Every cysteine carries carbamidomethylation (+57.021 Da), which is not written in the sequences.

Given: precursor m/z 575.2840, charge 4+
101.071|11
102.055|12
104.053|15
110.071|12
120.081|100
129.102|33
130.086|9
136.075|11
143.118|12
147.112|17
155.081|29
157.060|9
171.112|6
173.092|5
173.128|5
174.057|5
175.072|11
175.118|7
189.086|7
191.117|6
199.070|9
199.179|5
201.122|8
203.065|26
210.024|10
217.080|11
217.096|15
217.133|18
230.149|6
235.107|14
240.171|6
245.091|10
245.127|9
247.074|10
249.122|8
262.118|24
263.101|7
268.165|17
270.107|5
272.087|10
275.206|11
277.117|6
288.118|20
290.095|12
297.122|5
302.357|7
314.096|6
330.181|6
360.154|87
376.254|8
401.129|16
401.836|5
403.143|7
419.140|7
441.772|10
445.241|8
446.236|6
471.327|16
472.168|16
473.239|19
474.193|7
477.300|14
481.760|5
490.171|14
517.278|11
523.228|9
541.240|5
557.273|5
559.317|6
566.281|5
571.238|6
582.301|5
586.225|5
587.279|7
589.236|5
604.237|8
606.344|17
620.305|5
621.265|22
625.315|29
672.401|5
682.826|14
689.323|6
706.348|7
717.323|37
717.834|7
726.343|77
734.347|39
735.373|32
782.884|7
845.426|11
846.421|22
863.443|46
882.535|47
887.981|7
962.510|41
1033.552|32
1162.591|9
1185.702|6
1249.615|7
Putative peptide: FNPFDLISDSEAVQEETTKK
Conf.: high
Other contenders: none
Mods: none
Formula: C101H156N24O37
Calculated mass: 2297.1063 Da
Error: +0.2 ppm
Matched intensity: 69%
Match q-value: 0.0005
Protein: Protein piccolo (Pclo, Q9QYX7)
Neutral mass: 2297.107 Da
Order not fixed by the main ion series: F1-N2, P3-D5, Q14-E15
Matched peaks: 147.112: y1 | 275.206: y2 | 376.254: y3 | 477.300: y4 | 606.344: y5 | 863.443: y7 | 962.510: y8 | 481.760: y8++ | 1033.552: y9 | 517.278: y9++ | 1162.591: y10 | 1249.615: y11 | 625.315: y11++ | 682.826: y12++ | 726.343: y13++ | 782.884: y14++ | 262.118: b2 | 621.265: b5 | 734.347: b6 | 129.102: y1-H2O | 130.086: y1-NH3 | 230.149: y4-H2O++ | 845.426: y7-H2O | 846.421: y7-NH3 | 717.834: y13-NH3++ | 245.091: b2-NH3 | 604.237: b5-NH3 | 717.323: b6-NH3 | 706.348: a6 | 143.118: int. AV-CO | 171.112: int. AV | 173.128: int. IS-CO | 175.072: int. SD-CO | 189.086: int. SE-CO | 199.070: int. SE-H2O | 201.122: int. IS | 203.065: int. SD | 217.080: int. SE | 217.133: int. PF-CO | 235.107: int. FD-CO | 245.127: int. PF | 263.101: int. FD | 270.107: int. SEA-H2O | 272.087: int. SDS-H2O | 288.118: int. SEA | 290.095: int. SDS | 360.154: int. PFD | 403.143: int. DSEA | 419.140: int. SDSE | 473.239: int. PFDL | 474.193: int. NPFD | 101.071: imm. Q | 102.055: imm. E | 120.081: imm. F

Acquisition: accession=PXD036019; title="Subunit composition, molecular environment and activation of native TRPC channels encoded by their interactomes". The study's record names Mus musculus and Rattus norvegicus. Sample details: material: brain plasma membrane-enriched fraction; genotype: TRPC1 knockout; treatment: affinity purification with anti-TRPC1 antibodies (1A+1B); extract: solubilised in ComplexioLyte CL-91. Enzyme used for proteolysis: trypsin.